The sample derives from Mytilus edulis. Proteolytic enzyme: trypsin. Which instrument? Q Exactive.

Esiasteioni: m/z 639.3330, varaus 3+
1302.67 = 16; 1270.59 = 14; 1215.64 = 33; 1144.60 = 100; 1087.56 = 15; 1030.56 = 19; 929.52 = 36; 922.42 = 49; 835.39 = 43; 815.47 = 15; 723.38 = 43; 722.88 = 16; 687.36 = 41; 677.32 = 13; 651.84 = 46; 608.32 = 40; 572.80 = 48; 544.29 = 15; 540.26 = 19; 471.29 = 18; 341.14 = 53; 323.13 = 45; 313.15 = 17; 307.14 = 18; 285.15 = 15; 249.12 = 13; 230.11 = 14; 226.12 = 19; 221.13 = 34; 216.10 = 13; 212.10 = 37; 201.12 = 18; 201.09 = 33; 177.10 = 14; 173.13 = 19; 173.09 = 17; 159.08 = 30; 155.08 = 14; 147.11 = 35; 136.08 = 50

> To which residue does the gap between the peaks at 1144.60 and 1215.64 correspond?
The spacing comes out at 71.04. That corresponds to alanine (A), residue mass 71.04.

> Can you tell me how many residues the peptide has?
20 amino acid residues.

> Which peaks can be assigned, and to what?
147.11	y1+
471.29	y4+
815.47	y7+
929.52	y8+
1030.56	y9+
544.29	y10++
1144.60	y11+
572.80	y11++
1215.64	y12+
608.32	y12++
1302.67	y13+
651.84	y13++
687.36	y14++
722.88	y15++
201.09	b2+
341.14	b4-H2O+
173.09	a2+
159.08	int(AS)
173.13	int(SI-CO)
201.12	int(SI)
212.10	int(AAS-H2O)
216.10	int(TN)
226.12	int(PQ)
230.11	int(AAS)

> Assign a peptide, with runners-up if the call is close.
* EAASIAASAGGTNSTRPQVK: 99%

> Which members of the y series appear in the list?
y1, y4, y7, y8, y9, y10, y11, y12, y13, y14 and y15.